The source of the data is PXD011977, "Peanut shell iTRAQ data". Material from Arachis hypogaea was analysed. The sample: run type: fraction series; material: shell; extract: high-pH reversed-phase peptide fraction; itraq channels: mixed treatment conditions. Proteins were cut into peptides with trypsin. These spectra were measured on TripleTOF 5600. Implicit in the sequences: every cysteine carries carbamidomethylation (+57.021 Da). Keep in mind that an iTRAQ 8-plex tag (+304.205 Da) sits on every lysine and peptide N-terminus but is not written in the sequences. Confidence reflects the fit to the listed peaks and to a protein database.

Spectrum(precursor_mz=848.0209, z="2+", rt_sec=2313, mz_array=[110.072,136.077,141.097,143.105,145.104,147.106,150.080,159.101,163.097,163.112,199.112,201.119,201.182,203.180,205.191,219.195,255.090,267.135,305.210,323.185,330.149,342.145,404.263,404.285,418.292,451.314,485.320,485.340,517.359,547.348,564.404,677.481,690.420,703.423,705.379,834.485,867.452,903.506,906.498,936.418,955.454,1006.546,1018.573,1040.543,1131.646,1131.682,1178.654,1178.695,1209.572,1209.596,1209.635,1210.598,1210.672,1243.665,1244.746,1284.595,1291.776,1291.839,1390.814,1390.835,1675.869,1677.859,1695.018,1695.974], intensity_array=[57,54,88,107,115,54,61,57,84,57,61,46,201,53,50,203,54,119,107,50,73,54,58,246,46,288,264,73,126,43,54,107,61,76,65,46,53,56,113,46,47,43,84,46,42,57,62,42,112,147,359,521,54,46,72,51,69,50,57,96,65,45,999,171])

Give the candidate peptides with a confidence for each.
#1 VIGESLDLIK [99%]

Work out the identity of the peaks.
451.31 is y1, 404.29 is b1, 517.36 is b2, 305.21 is intact tag, 677.48 is y3, 1018.57 is b7, 703.42 is b4, 1244.75 is b9, 1291.78 is y9, 564.40 is y2, 1131.65 is b8, 1178.70 is y8

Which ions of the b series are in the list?
b1, b2, b4, b7, b8 and b9.